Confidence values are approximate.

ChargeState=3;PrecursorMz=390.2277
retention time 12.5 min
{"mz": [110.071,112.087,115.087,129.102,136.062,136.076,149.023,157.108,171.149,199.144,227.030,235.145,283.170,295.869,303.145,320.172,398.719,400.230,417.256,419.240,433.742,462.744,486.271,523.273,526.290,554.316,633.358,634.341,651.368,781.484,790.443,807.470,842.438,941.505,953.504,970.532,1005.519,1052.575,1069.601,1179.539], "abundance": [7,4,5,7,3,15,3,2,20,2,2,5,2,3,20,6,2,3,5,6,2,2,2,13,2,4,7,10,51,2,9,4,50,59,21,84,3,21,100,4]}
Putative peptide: VVYRPHGRGK
Confidence: almost certain, 99%
Competing matches: none close
Error: -1.1 ppm
Explained intensity: 66%
Source protein: Collagen alpha-1(XII) chain (COL12A1, Q99715)
Organism: Homo sapiens
Residues the ladder does not order: G7-K10
Identified fragments: imm. H 110.071, imm. R-NH3 112.087, y1-H2O+ 129.102, imm. Y 136.076, a2+ 171.149, b2+ 199.144, int(YR) 320.172, y4-NH3+ 400.230, y4+ 417.256, int(VYR) 419.240, y5+ 554.316, y6-NH3+ 634.341, y6+ 651.368, y7-NH3+ 790.443, y7+ 807.470, y8-NH3+ 953.504, y8+ 970.532, y9-NH3+ 1052.575, y9+ 1069.601

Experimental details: The specimen is from Homo sapiens. Sample conditions: material: lung tumor tissue; clinical group: non-small cell lung carcinoma; extract: MHC class I immunoprecipitation (W6/32), eluted peptides. Was there a digestion step? No, the peptides were measured without protease treatment. The mass spectrometer was orbitrap.